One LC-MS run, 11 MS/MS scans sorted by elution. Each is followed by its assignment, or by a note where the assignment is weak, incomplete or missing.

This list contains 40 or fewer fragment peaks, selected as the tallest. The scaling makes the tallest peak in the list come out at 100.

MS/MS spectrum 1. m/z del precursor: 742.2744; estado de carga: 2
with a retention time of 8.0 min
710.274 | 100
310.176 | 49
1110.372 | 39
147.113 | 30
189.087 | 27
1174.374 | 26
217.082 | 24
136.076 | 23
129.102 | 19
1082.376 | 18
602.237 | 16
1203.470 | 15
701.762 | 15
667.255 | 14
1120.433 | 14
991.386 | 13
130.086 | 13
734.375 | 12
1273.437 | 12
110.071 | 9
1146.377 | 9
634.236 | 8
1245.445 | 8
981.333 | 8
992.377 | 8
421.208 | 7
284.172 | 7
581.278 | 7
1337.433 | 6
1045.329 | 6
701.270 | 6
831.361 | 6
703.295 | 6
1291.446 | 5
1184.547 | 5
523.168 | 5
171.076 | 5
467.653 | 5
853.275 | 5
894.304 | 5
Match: unassigned

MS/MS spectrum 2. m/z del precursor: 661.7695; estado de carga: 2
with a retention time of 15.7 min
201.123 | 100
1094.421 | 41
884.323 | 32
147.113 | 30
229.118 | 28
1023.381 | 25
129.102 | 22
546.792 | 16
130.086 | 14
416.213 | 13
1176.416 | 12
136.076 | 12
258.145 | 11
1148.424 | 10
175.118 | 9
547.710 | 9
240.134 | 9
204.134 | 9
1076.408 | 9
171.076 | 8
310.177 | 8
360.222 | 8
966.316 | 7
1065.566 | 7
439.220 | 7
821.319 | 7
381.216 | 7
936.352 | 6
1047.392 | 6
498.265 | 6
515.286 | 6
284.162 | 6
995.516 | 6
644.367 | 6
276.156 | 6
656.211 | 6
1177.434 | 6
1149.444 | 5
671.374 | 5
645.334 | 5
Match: DIASDTSGDYEK and a sodium ion in place of a proton (+21.982 Da), position not fixed by the fragments [90%]
Marked peaks:
201.123 | 100 (a2)
1094.421 | 41 (y10)
884.323 | 32 (b9)
147.113 | 30 (y1)
229.118 | 28 (b2)
1023.381 | 25 (y9)
129.102 | 22 (y1-H2O)
546.792 | 16 (n/a)
130.086 | 14 (y1-NH3)
416.213 | 13 (n/a)
1176.416 | 12 (b11)
136.076 | 12 (immonium Y)
258.145 | 11 (y2-H2O)
1148.424 | 10 (n/a)
175.118 | 9 (n/a)
547.710 | 9 (y10 2+)
240.134 | 9 (n/a)
204.134 | 9 (n/a)
1076.408 | 9 (y10-H2O)
171.076 | 8 (n/a)
310.177 | 8 (n/a)
360.222 | 8 (n/a)
966.316 | 7 (n/a)
1065.566 | 7 (n/a)
439.220 | 7 (y3)
821.319 | 7 (n/a)
381.216 | 7 (n/a)
936.352 | 6 (y8)
1047.392 | 6 (b10)
498.265 | 6 (n/a)
515.286 | 6 (n/a)
284.162 | 6 (n/a)
995.516 | 6 (n/a)
644.367 | 6 (n/a)
276.156 | 6 (y2)
656.211 | 6 (n/a)
1177.434 | 6 (n/a)
1149.444 | 5 (n/a)
671.374 | 5 (n/a)
645.334 | 5 (n/a)

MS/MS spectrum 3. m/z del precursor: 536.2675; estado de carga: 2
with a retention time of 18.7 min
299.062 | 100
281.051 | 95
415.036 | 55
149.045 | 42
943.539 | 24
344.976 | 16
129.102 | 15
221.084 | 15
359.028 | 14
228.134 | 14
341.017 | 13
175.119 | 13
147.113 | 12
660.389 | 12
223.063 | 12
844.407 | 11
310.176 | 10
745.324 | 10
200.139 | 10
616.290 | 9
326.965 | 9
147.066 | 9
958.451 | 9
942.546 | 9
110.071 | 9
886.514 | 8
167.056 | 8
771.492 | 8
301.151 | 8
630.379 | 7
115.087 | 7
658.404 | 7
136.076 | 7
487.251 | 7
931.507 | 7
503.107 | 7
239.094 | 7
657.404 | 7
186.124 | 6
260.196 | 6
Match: INVEESVD[Dehydrated]GK [75%]; else INVEES[Dehydrated]VDGK [5%]; else something else [20%]
These differ only in where the modification sits.
Marked peaks, assuming the first:
299.062 | 100 (n/a)
281.051 | 95 (n/a)
415.036 | 55 (n/a)
149.045 | 42 (n/a)
943.539 | 24 (n/a)
344.976 | 16 (n/a)
129.102 | 15 (y1-H2O)
221.084 | 15 (n/a)
359.028 | 14 (n/a)
228.134 | 14 (b2)
341.017 | 13 (n/a)
175.119 | 13 (n/a)
147.113 | 12 (y1)
660.389 | 12 (n/a)
223.063 | 12 (n/a)
844.407 | 11 (y8)
310.176 | 10 (b3-NH3)
745.324 | 10 (n/a)
200.139 | 10 (a2)
616.290 | 9 (y6)
326.965 | 9 (n/a)
147.066 | 9 (n/a)
958.451 | 9 (y9)
942.546 | 9 (n/a)
110.071 | 9 (n/a)
886.514 | 8 (n/a)
167.056 | 8 (n/a)
771.492 | 8 (n/a)
301.151 | 8 (y3)
630.379 | 7 (n/a)
115.087 | 7 (n/a)
658.404 | 7 (n/a)
136.076 | 7 (n/a)
487.251 | 7 (y5)
931.507 | 7 (n/a)
503.107 | 7 (n/a)
239.094 | 7 (n/a)
657.404 | 7 (n/a)
186.124 | 6 (y2-H2O)
260.196 | 6 (n/a)

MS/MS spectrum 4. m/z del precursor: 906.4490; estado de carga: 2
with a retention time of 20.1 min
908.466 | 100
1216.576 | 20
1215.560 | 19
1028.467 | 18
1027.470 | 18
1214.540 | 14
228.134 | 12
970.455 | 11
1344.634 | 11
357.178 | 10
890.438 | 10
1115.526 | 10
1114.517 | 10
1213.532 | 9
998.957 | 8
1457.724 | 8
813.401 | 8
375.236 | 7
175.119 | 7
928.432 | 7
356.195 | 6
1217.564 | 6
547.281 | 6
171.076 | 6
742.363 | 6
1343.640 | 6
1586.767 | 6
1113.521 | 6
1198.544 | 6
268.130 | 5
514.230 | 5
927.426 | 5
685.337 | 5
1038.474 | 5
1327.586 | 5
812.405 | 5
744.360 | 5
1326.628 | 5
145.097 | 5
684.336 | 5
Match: no reliable match

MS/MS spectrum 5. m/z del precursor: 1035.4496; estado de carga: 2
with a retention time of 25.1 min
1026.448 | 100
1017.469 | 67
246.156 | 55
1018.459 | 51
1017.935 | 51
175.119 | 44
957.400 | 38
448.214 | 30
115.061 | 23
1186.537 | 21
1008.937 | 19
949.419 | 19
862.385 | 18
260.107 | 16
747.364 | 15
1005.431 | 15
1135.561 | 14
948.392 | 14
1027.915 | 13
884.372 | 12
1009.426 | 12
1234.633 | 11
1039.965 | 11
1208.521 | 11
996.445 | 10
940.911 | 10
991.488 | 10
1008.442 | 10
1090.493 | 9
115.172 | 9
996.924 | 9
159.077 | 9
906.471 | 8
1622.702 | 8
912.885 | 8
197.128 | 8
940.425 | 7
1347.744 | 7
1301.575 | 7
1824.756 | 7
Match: GDRSEELAVNDDLADSDAR with a sodium ion in place of a proton (+21.982 Da); the site is not settled [40%]; else something else [60%]
Marked peaks:
1026.448 | 100 (prec-H2O 2+)
1017.469 | 67 (n/a)
246.156 | 55 (y2)
1018.459 | 51 (n/a)
1017.935 | 51 (n/a)
175.119 | 44 (y1)
957.400 | 38 (n/a)
448.214 | 30 (y4)
115.061 | 23 (n/a)
1186.537 | 21 (b11)
1008.937 | 19 (n/a)
949.419 | 19 (y17 2+)
862.385 | 18 (y16-H2O 2+)
260.107 | 16 (n/a)
747.364 | 15 (y7)
1005.431 | 15 (n/a)
1135.561 | 14 (n/a)
948.392 | 14 (b18 2+)
1027.915 | 13 (n/a)
884.372 | 12 (y8)
1009.426 | 12 (n/a)
1234.633 | 11 (n/a)
1039.965 | 11 (n/a)
1208.521 | 11 (n/a)
996.445 | 10 (n/a)
940.911 | 10 (y17-NH3 2+)
991.488 | 10 (n/a)
1008.442 | 10 (n/a)
1090.493 | 9 (n/a)
115.172 | 9 (n/a)
996.924 | 9 (n/a)
159.077 | 9 (n/a)
906.471 | 8 (n/a)
1622.702 | 8 (b15)
912.885 | 8 (b17 2+)
197.128 | 8 (n/a)
940.425 | 7 (b9-NH3)
1347.744 | 7 (n/a)
1301.575 | 7 (n/a)
1824.756 | 7 (b17)

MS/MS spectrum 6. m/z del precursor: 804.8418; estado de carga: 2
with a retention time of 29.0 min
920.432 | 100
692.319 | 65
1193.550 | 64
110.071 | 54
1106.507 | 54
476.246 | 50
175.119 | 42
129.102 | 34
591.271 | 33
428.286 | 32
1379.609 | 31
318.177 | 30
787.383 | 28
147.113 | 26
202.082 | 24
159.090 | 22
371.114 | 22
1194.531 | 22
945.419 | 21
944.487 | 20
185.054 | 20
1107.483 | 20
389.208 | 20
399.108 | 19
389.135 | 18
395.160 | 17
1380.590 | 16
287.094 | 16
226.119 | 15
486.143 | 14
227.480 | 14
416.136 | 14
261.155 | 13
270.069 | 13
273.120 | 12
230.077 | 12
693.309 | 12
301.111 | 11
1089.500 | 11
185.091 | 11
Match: NN[Deamidated]GESWDLTDSAGNK [95%]
Error: -0.6 ppm | Species: Bos taurus
Marked peaks:
920.432 | 100 (y9)
692.319 | 65 (y7)
1193.550 | 64 (y11)
110.071 | 54 (n/a)
1106.507 | 54 (y10)
476.246 | 50 (y5)
175.119 | 42 (n/a)
129.102 | 34 (y1-H2O)
591.271 | 33 (y6)
428.286 | 32 (n/a)
1379.609 | 31 (y13)
318.177 | 30 (y3)
787.383 | 28 (y8-H2O)
147.113 | 26 (y1)
202.082 | 24 (a2)
159.090 | 22 (immonium W)
371.114 | 22 (n/a)
1194.531 | 22 (n/a)
945.419 | 21 (n/a)
944.487 | 20 (n/a)
185.054 | 20 (n/a)
1107.483 | 20 (n/a)
389.208 | 20 (y4)
399.108 | 19 (b4-NH3)
389.135 | 18 (n/a)
395.160 | 17 (n/a)
1380.590 | 16 (n/a)
287.094 | 16 (b3)
226.119 | 15 (n/a)
486.143 | 14 (b5-NH3)
227.480 | 14 (n/a)
416.136 | 14 (b4)
261.155 | 13 (y2)
270.069 | 13 (b3-NH3)
273.120 | 12 (n/a)
230.077 | 12 (b2)
693.309 | 12 (n/a)
301.111 | 11 (n/a)
1089.500 | 11 (y10-NH3)
185.091 | 11 (n/a)

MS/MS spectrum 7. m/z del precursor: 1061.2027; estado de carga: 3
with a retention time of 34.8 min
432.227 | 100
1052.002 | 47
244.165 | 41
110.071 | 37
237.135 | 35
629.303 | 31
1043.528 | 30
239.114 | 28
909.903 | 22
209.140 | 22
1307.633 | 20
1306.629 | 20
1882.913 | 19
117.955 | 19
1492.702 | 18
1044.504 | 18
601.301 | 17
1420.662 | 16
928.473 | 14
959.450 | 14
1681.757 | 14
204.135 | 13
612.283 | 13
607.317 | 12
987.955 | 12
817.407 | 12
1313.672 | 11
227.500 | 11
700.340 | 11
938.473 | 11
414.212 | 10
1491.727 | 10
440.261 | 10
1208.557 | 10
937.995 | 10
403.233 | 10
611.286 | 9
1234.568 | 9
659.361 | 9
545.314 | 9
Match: HVELQQQESQVPEVHVELQQQESQVPK isolated at M+1 [20%]; else HVELQQQESQ[Deamidated]VPEVHVELQQQESQVPK [15%]; else HVELQQQ[Deamidated]ESQVPEVHVELQQQESQVPK [10%]; else HVELQQ[Deamidated]QESQVPEVHVELQQQESQVPK [10%]; else something else [45%]
Marked peaks, assuming the first:
432.227 | 100 (b7 2+)
1052.002 | 47 (n/a)
244.165 | 41 (y2)
110.071 | 37 (immonium H)
237.135 | 35 (b2)
629.303 | 31 (n/a)
1043.528 | 30 (n/a)
239.114 | 28 (n/a)
909.903 | 22 (n/a)
209.140 | 22 (a2)
1307.633 | 20 (b11 iso1)
1306.629 | 20 (b11)
1882.913 | 19 (n/a)
117.955 | 19 (n/a)
1492.702 | 18 (n/a)
1044.504 | 18 (n/a)
601.301 | 17 (n/a)
1420.662 | 16 (n/a)
928.473 | 14 (n/a)
959.450 | 14 (n/a)
1681.757 | 14 (n/a)
204.135 | 13 (n/a)
612.283 | 13 (n/a)
607.317 | 12 (b5)
987.955 | 12 (n/a)
817.407 | 12 (n/a)
1313.672 | 11 (y11)
227.500 | 11 (n/a)
700.340 | 11 (n/a)
938.473 | 11 (n/a)
414.212 | 10 (n/a)
1491.727 | 10 (n/a)
440.261 | 10 (n/a)
1208.557 | 10 (n/a)
937.995 | 10 (y16 2+)
403.233 | 10 (n/a)
611.286 | 9 (n/a)
1234.568 | 9 (n/a)
659.361 | 9 (n/a)
545.314 | 9 (n/a)

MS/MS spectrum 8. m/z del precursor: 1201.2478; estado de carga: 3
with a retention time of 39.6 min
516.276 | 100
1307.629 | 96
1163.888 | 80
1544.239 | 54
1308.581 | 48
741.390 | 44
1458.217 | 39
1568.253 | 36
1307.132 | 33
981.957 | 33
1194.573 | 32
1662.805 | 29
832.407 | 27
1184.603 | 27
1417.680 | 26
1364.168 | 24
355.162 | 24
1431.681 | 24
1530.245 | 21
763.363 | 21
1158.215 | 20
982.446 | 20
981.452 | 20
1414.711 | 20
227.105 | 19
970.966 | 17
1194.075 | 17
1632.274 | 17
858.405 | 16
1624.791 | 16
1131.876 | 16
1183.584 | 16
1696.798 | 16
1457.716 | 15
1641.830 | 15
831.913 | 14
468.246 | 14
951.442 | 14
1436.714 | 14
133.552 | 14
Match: IPEQGYSTLPEPC[Carbamidomethyl]PVRDPEPVYTNVPQPGNTK with a sodium ion in place of a proton (+21.982 Da); the site is not settled [40%]; else something else [60%]
Marked peaks:
516.276 | 100 (y5)
1307.629 | 96 (y23 2+ iso1)
1163.888 | 80 (n/a)
1544.239 | 54 (n/a)
1308.581 | 48 (n/a)
741.390 | 44 (y7)
1458.217 | 39 (y26 2+ iso1)
1568.253 | 36 (n/a)
1307.132 | 33 (y23 2+)
981.957 | 33 (n/a)
1194.573 | 32 (y21 2+ iso1)
1662.805 | 29 (y15)
832.407 | 27 (y15 2+ iso1)
1184.603 | 27 (n/a)
1417.680 | 26 (n/a)
1364.168 | 24 (n/a)
355.162 | 24 (internal PEQ)
1431.681 | 24 (n/a)
1530.245 | 21 (y27-H2O 2+)
763.363 | 21 (n/a)
1158.215 | 20 (n/a)
982.446 | 20 (n/a)
981.452 | 20 (n/a)
1414.711 | 20 (y13)
227.105 | 19 (n/a)
970.966 | 17 (n/a)
1194.075 | 17 (y21 2+)
1632.274 | 17 (n/a)
858.405 | 16 (b8-H2O)
1624.791 | 16 (n/a)
1131.876 | 16 (n/a)
1183.584 | 16 (n/a)
1696.798 | 16 (n/a)
1457.716 | 15 (y26 2+)
1641.830 | 15 (n/a)
831.913 | 14 (y15 2+)
468.246 | 14 (b4)
951.442 | 14 (n/a)
1436.714 | 14 (n/a)
133.552 | 14 (n/a)

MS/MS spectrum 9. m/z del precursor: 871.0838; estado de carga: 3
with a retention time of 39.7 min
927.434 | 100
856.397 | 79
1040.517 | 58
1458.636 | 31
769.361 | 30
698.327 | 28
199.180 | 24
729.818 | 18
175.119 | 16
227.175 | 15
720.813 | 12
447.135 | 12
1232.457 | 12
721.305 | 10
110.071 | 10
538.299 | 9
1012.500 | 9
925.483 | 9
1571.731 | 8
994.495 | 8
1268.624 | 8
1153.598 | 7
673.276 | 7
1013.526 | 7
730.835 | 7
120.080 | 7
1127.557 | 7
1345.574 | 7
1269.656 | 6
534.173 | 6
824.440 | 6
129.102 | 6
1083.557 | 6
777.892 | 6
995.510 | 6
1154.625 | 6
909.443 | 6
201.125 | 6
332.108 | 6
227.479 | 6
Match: LLTSHTGNTSN[Deamidated]SEDILASAC[Carbamidomethyl]YTVR [90%]
Error: +2.5 ppm | Species: Bos taurus
Marked peaks:
927.434 | 100 (y8)
856.397 | 79 (y7)
1040.517 | 58 (y9)
1458.636 | 31 (b14)
769.361 | 30 (y6)
698.327 | 28 (y5)
199.180 | 24 (a2)
729.818 | 18 (b14 2+)
175.119 | 16 (y1)
227.175 | 15 (b2)
720.813 | 12 (b14-H2O 2+)
447.135 | 12 (internal N[Deamidated]SED)
1232.457 | 12 (n/a)
721.305 | 10 (b14-NH3 2+)
110.071 | 10 (immonium H)
538.299 | 9 (y4)
1012.500 | 9 (b10)
925.483 | 9 (b9)
1571.731 | 8 (b15)
994.495 | 8 (b10-H2O)
1268.624 | 8 (y11)
1153.598 | 7 (y10)
673.276 | 7 (n/a)
1013.526 | 7 (n/a)
730.835 | 7 (n/a)
120.080 | 7 (n/a)
1127.557 | 7 (n/a)
1345.574 | 7 (n/a)
1269.656 | 6 (n/a)
534.173 | 6 (n/a)
824.440 | 6 (b8)
129.102 | 6 (n/a)
1083.557 | 6 (n/a)
777.892 | 6 (n/a)
995.510 | 6 (n/a)
1154.625 | 6 (n/a)
909.443 | 6 (n/a)
201.125 | 6 (n/a)
332.108 | 6 (internal N[Deamidated]SE)
227.479 | 6 (n/a)

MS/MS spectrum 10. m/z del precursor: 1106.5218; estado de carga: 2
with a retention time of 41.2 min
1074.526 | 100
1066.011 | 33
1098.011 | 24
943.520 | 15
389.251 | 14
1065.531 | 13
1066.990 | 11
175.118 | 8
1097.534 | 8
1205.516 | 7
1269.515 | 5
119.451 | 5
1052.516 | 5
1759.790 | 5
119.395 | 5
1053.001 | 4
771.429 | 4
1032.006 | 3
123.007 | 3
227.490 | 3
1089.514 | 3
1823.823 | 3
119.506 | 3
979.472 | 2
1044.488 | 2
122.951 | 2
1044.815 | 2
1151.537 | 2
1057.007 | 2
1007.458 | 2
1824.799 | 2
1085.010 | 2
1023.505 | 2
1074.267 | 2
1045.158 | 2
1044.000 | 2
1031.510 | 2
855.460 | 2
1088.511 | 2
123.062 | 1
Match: QMVGQVNVEM[Oxidation]DATPGIDLTR plus a sodium ion in place of a proton (+21.982 Da), site not determined [40%]; else something else [60%]
Marked peaks:
1074.526 | 100 (prec-CH4SO 2+)
1066.011 | 33 (n/a)
1098.011 | 24 (prec-NH3 2+)
943.520 | 15 (y9)
389.251 | 14 (y3)
1065.531 | 13 (n/a)
1066.990 | 11 (n/a)
175.118 | 8 (y1)
1097.534 | 8 (prec-H2O 2+)
1205.516 | 7 (b11-CH4SO)
1269.515 | 5 (b11)
119.451 | 5 (n/a)
1052.516 | 5 (n/a)
1759.790 | 5 (b17-CH4SO)
119.395 | 5 (n/a)
1053.001 | 4 (n/a)
771.429 | 4 (y7)
1032.006 | 3 (n/a)
123.007 | 3 (n/a)
227.490 | 3 (n/a)
1089.514 | 3 (n/a)
1823.823 | 3 (b17)
119.506 | 3 (n/a)
979.472 | 2 (n/a)
1044.488 | 2 (n/a)
122.951 | 2 (n/a)
1044.815 | 2 (n/a)
1151.537 | 2 (n/a)
1057.007 | 2 (n/a)
1007.458 | 2 (b9)
1824.799 | 2 (n/a)
1085.010 | 2 (n/a)
1023.505 | 2 (n/a)
1074.267 | 2 (n/a)
1045.158 | 2 (n/a)
1044.000 | 2 (n/a)
1031.510 | 2 (n/a)
855.460 | 2 (y8-NH3)
1088.511 | 2 (n/a)
123.062 | 1 (n/a)

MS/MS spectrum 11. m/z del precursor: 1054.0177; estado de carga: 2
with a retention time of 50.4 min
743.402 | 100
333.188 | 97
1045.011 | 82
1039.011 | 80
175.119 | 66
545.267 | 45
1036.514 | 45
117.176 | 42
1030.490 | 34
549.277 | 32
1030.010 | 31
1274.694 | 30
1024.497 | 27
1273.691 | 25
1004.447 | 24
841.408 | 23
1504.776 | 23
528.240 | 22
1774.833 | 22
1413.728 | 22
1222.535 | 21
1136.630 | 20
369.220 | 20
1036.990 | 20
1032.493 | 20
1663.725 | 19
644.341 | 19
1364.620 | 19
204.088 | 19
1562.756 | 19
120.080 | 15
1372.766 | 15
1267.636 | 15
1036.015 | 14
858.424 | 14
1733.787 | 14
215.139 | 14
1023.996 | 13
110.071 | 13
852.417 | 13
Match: VASESISLEVPVDVVPDSAR plus a potassium ion in place of a proton (+37.956 Da), site not determined [40%]; else something else [60%]
Marked peaks:
743.402 | 100 (y7)
333.188 | 97 (y3)
1045.011 | 82 (prec-H2O 2+)
1039.011 | 80 (n/a)
175.119 | 66 (y1)
545.267 | 45 (y5)
1036.514 | 45 (n/a)
117.176 | 42 (n/a)
1030.490 | 34 (n/a)
549.277 | 32 (n/a)
1030.010 | 31 (n/a)
1274.694 | 30 (n/a)
1024.497 | 27 (n/a)
1273.691 | 25 (n/a)
1004.447 | 24 (n/a)
841.408 | 23 (y8-NH3)
1504.776 | 23 (n/a)
528.240 | 22 (y5-NH3)
1774.833 | 22 (b17)
1413.728 | 22 (n/a)
1222.535 | 21 (n/a)
1136.630 | 20 (n/a)
369.220 | 20 (n/a)
1036.990 | 20 (n/a)
1032.493 | 20 (n/a)
1663.725 | 19 (n/a)
644.341 | 19 (y6)
1364.620 | 19 (b13)
204.088 | 19 (n/a)
1562.756 | 19 (b15)
120.080 | 15 (n/a)
1372.766 | 15 (n/a)
1267.636 | 15 (n/a)
1036.015 | 14 (n/a)
858.424 | 14 (y8)
1733.787 | 14 (n/a)
215.139 | 14 (n/a)
1023.996 | 13 (n/a)
110.071 | 13 (n/a)
852.417 | 13 (n/a)

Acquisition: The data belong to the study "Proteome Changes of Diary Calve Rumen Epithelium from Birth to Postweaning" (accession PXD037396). Source species: Bos taurus. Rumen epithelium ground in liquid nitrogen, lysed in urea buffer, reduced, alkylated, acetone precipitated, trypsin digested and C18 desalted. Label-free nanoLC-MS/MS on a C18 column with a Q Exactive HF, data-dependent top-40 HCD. Recorded for this sample: strain: Holstein; material: rumen epithelium. enzyme=trypsin. Mass spectrometer Q Exactive HF, fragmentation HCD.